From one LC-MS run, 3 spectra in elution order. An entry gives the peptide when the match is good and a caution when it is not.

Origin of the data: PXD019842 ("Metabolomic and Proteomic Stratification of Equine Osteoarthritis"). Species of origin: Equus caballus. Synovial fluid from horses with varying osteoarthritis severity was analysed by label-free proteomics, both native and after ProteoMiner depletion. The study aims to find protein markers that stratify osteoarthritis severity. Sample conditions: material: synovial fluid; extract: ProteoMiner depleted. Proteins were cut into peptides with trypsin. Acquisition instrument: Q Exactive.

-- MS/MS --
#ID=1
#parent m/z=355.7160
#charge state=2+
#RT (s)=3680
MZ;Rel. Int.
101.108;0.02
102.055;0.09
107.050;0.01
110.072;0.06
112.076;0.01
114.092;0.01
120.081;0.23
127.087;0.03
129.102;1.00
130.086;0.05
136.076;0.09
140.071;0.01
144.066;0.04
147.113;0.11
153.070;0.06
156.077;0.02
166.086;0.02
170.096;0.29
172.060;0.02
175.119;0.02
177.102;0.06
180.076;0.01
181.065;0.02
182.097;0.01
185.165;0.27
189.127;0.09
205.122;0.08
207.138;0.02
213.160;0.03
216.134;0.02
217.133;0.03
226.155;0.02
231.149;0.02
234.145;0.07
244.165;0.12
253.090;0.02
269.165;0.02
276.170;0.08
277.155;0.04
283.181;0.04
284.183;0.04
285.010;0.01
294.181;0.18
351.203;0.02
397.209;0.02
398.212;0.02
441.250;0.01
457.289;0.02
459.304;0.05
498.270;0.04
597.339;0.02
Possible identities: no peptide assigned
Neutral mass: 709.417 Da

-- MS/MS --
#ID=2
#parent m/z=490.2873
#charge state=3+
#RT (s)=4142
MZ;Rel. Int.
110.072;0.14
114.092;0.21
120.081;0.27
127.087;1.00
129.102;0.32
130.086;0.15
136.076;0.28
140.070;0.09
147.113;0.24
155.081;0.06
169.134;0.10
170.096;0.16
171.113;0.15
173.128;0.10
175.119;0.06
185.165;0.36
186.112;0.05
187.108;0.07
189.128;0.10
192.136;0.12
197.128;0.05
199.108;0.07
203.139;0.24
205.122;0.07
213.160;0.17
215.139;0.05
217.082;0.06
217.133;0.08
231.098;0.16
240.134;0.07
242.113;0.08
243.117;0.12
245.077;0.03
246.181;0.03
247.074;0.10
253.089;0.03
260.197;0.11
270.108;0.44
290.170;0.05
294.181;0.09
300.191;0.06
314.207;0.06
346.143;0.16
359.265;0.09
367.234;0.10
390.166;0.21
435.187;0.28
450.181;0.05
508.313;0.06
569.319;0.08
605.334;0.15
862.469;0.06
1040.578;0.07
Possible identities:
#1 VLTPPVGTVMDVLK [almost certain, 99%]
Modified residues: none
Formula: C67H117N15O19S
Explained intensity: 29%
Neutral mass: 1467.840 Da
Interpreted peaks:
y1-H2O: 129.102
y1-NH3: 130.086
y1: 147.113
a2: 185.165
b2: 213.160
y2: 260.197
int PPV: 294.181
b3: 314.207
int VMD: 346.143
y3: 359.265
b5: 508.313
y11-H2O(2+): 569.319
y5: 605.334
y8: 862.469
y10-H2O: 1040.578

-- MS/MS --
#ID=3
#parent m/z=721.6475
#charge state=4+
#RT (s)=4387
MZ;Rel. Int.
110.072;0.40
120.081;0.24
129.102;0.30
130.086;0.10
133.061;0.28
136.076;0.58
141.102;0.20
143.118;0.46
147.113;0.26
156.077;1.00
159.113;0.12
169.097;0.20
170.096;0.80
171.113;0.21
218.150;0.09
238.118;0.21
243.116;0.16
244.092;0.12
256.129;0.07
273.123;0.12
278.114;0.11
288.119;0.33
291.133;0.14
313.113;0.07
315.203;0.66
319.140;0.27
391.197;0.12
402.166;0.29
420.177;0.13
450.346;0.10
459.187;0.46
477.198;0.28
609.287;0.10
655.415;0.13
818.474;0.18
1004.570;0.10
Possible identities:
#1 AVDQSVLLMKPEAELSPASVYNLLPAK [highly likely, 90%]
Modified residues: none
Formula: C130H215N31O40S
Explained intensity: 37%
Neutral mass: 2882.561 Da
Interpreted peaks:
y1-H2O: 129.102
y1-NH3: 130.086
imm(Y): 136.076
a2: 143.118
y1: 147.113
b2: 171.113
y2: 218.150
int SPA-H2O: 238.118
int SPA: 256.129
y3: 315.203
int YNL: 391.197
y6: 655.415
y7: 818.474
y9: 1004.570